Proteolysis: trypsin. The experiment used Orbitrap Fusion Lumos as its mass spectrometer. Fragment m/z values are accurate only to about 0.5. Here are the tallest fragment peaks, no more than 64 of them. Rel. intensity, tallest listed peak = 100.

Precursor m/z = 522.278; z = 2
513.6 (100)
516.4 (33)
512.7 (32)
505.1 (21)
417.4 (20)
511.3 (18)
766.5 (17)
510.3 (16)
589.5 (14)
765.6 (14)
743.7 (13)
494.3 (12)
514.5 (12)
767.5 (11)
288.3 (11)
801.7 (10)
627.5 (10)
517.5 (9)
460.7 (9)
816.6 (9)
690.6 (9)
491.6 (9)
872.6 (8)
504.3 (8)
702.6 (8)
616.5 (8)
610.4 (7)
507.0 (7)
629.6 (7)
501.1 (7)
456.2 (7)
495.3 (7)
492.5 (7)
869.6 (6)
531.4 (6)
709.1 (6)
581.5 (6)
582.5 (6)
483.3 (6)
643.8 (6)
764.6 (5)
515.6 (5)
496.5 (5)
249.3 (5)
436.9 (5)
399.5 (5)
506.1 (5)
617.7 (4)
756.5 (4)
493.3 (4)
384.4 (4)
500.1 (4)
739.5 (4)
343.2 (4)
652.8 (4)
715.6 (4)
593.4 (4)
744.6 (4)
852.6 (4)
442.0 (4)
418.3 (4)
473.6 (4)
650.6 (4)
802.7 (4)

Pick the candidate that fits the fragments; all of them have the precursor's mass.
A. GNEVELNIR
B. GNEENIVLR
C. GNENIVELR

C, GNENIVELR. b and y ions that find a matching peak: 8 for A, 8 for B and 11 for C.

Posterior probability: 99%
Peak assignments:
* 288.3 = y2
* 417.4 = y3
* 418.3 = y3 isotope
* 510.3 = b5-H2O
* 511.3 = b5-NH3
* 513.6 = precursor-H2O^2
* 516.4 = y4
* 517.5 = y4 isotope
* 610.4 = b6-NH3
* 627.5 = b6
* 739.5 = b7-NH3
* 743.7 = y6
* 744.6 = y6 isotope
* 756.5 = b7
* 852.6 = b8-NH3
* 869.6 = b8
* 872.6 = y7